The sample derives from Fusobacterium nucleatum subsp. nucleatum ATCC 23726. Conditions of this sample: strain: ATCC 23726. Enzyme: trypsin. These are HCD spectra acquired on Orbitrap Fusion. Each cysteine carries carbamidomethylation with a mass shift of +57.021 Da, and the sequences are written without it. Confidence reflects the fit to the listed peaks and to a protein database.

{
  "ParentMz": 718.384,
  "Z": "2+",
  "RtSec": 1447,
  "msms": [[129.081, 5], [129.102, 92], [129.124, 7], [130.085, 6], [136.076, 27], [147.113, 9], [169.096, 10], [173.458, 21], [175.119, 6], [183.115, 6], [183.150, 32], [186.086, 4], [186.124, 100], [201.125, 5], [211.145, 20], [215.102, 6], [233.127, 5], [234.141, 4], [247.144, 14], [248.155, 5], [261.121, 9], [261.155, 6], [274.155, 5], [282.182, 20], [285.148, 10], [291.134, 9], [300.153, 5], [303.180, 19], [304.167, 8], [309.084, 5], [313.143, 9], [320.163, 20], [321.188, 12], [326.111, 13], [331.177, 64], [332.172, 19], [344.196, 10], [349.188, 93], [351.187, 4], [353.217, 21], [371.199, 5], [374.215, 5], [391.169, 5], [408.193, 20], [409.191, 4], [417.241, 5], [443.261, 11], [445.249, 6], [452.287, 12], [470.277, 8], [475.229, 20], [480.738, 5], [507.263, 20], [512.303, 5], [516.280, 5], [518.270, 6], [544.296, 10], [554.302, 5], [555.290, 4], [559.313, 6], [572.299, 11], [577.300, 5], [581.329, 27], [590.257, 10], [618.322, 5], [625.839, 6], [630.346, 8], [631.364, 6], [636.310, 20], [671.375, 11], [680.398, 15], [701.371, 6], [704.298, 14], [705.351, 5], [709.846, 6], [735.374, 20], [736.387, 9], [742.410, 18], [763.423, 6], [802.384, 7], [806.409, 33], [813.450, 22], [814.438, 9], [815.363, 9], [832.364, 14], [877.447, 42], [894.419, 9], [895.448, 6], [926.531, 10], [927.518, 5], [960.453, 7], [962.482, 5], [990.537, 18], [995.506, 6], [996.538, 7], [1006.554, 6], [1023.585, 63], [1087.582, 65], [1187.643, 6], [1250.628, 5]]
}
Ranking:
* GKYPLAAVEVM[Oxidation]NK | 99%
PTMs: oxidation on M11 | Calculated monoisotopic mass: 1434.7541 Da | Intensity explained: 65% | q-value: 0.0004 | Residues whose order the peaks leave open: G1-K2
Peak labels:
* 129.10 = y1-H2O+
* 130.09 = y1-NH3+
* 136.08 = immonium Y
* 147.11 = y1+
* 169.10 = b2-NH3+
* 183.15 = internal-PL-CO
* 186.12 = b2+
* 211.15 = internal-PL
* 261.16 = y2+
* 282.18 = internal-PLA
* 321.19 = a3+
* 331.18 = b3-H2O+
* 344.20 = y3-CH4SO+
* 349.19 = b3+
* 353.22 = internal-PLAA
* 391.17 = y3-NH3+
* 408.19 = y3+
* 443.26 = y4-CH4SO+
* 445.25 = internal-YPLA
* 452.29 = internal-PLAAV
* 507.26 = y4+
* 544.30 = y10++
* 581.33 = internal-PLAAVE
* 636.31 = y5+
* 671.38 = y6-CH4SO+
* 735.37 = y6+
* 742.41 = y7-CH4SO+
* 806.41 = y7+
* 813.45 = y8-CH4SO+
* 877.45 = y8+
* 926.53 = y9-CH4SO+
* 990.54 = y9+
* 1023.59 = y10-CH4SO+
* 1087.58 = y10+
* 1250.63 = y11+